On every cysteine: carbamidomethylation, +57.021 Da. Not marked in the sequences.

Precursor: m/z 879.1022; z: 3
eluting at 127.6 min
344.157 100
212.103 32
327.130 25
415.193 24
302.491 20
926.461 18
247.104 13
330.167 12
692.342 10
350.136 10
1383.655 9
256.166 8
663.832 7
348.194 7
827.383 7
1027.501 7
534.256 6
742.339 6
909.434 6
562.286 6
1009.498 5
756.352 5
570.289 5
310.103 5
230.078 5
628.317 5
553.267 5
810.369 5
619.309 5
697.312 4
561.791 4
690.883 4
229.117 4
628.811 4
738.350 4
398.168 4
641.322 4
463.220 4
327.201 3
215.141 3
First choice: AIAANEADAVTLDAGLVYDAYLAPNN, 90%
Mods: none; Theoretical neutral mass: 2634.2813 Da; Share of listed intensity explained: 79%; Cleavages seen: 12 of 25; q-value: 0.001; Species: Homo sapiens; Termini: one end was not made by the enzyme
Peak assignments:
247.104,y2
344.157,y3
415.193,y4
256.166,b3
327.201,b4
570.289,b6
641.322,b7
756.352,b8
827.383,b9
926.461,b10
1027.501,b11
1383.655,b15
230.078,y2-NH3
327.130,y3-NH3
398.168,y4-NH3
553.267,b6-NH3
738.350,b8-H2O
810.369,b9-NH3
909.434,b10-NH3
1009.498,b11-H2O
212.103,int. PN
215.141,int. TL
229.117,int. LD
330.167,int. TLD
348.194,int. AYL
350.136,int. YDA
463.220,int. DAYL

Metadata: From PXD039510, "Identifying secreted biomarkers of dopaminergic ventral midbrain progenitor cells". Taxon: Homo sapiens. The sample: method: label-free LC-MS/MS, Q Exactive HF-X. Cleaved with trypsin. Fragmentation | HCD.